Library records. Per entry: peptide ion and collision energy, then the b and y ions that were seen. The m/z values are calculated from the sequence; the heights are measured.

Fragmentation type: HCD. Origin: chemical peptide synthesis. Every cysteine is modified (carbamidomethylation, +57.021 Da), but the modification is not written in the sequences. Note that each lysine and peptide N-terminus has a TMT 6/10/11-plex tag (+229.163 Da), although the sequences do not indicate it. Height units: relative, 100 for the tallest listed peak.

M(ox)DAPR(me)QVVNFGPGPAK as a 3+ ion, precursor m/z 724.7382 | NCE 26
840.99|100 "y14^2"
737.89|53 "b11^2"
709.38|50 "b10^2"
492.23|48 "b2"
698.44|43 "y5"
349.72|42 "y5^2"
755.46|37 "y6"
814.92|20 "b13^2"
544.37|19 "y3"
378.23|17 "y6^2"
898.50|17 "y15^2"
635.84|13 "b9^2"
578.82|11 "b8^2"
898.97|11 "b15^2"
376.28|10 "y1"
601.39|9 "y4"
451.77|8 "y7^2"
563.27|8 "b3"
272.69|7 "y3^2"
508.79|7 "y8^2"
786.41|7 "b12^2"
415.72|6 "b5^2"
805.47|6 "y13^2"
902.53|6 "y7"
377.21|5 "b1"

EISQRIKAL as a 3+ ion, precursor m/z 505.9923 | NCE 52
359.21|100 "b1"
472.30|40 "b2"
559.33|23 "b3"
560.40|15 "y3"
132.10|8 "y1"
687.39|8 "b4"
422.25|6 "b5^2"
673.48|4 "y4"
522.84|3 "y7^2"
203.14|2 "y2"
956.57|2 "b6"

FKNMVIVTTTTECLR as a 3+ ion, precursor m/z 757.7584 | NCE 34
539.83|100 "b5^2"
596.37|77 "b6^2"
490.29|66 "b4^2"
645.90|36 "b7^2"
981.47|23 "y8"
424.77|19 "b3^2"
1080.54|17 "y9"
175.12|14 "y1"
696.43|14 "b8^2"
880.42|12 "y7"
1193.62|12 "y10"
448.23|9 "y3"
779.37|9 "y6"
678.32|6 "y5"
367.75|5 "b2^2"
377.24|3 "b1"
577.28|3 "y4"
1078.65|3 "b5"
1292.69|3 "y11"
288.20|2 "y2"
746.95|2 "b9^2"
948.02|2 "y14^2"
979.58|2 "b4"
1049.08|2 "b14^2"
1191.73|2 "b6"
848.54|1 "b3"
912.52|1 "b12^2"

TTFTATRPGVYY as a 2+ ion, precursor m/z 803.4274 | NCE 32
1275.64|100 "y11"
1174.59|52 "y10"
1027.52|46 "y9"
504.79|44 "b7^2"
751.42|44 "b5"
331.22|43 "b1"
712.89|42 "b11^2"
598.29|36 "y5"
432.27|33 "b2"
926.47|30 "y8"
680.38|28 "b4"
579.33|26 "b3"
345.14|24 "y2"
852.47|24 "b6"
631.36|18 "b10^2"
1008.57|16 "b7"
855.44|13 "y7"
581.82|8 "b9^2"
754.39|8 "y6"

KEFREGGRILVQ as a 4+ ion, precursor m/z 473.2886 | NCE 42
147.08|100 "y1"
358.74|89 "b2^2"
473.61|49 "b8^3"
587.84|41 "y10^2"
294.22|32 "b1^2"
421.58|30 "b7^3"
631.87|30 "b7^2"
742.46|27 "y7"
511.31|24 "b9^3"
340.55|22 "b4^3"
871.50|22 "y8"
246.14|19 "y2"
432.27|16 "b3^2"
652.36|14 "y11^2"
716.47|14 "b2"
549.00|11 "b10^3"
587.43|8 "b1"
383.57|5 "b5^3"

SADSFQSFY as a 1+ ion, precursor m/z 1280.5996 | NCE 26
865.43|100 "b6"
503.27|85 "b3"
952.46|79 "b7"
1099.53|74 "b8"
737.37|55 "b5"
590.30|30 "b4"
388.24|13 "b2"
317.20|9 "b1"
544.24|1 "y4"
964.40|1 "y8"

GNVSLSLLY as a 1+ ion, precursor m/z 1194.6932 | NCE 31
787.45|100 "b6"
900.54|74 "b7"
587.34|62 "b4"
1013.62|55 "b8"
700.42|52 "b5"
500.30|32 "b3"
401.23|24 "b2"
287.19|5 "b1"
295.17|1 "y2"

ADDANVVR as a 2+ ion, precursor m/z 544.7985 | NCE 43
716.34|100 "b5"
175.12|79 "y1"
558.34|65 "y5"
531.26|62 "b3"
602.30|40 "b4"
673.36|26 "y6"
416.23|25 "b2"
815.41|20 "b6"
788.39|13 "y7"
274.19|9 "y2"
301.21|9 "b1"
373.26|5 "y3"
487.30|3 "y4"

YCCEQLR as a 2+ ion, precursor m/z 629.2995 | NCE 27
175.12|100 "y1"
416.26|71 "y3"
842.34|57 "b4"
1083.48|46 "b6"
970.40|45 "b5"
393.23|38 "b1"
865.37|31 "y6"
553.26|26 "b2"
713.29|17 "b3"
288.20|7 "y2"
705.33|7 "y5"

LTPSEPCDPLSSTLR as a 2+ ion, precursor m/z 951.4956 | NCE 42
773.45|100 "y7"
343.25|57 "b1"
444.30|29 "b2"
175.12|26 "y1"
757.43|16 "b5"
1145.56|7 "y10"
563.31|6 "y5"
628.39|6 "b4"
288.20|5 "y2"
476.28|5 "y4"
1129.54|5 "b8"
389.25|4 "y3"
1458.69|3 "y13"
676.40|1 "y6"
888.48|1 "y8"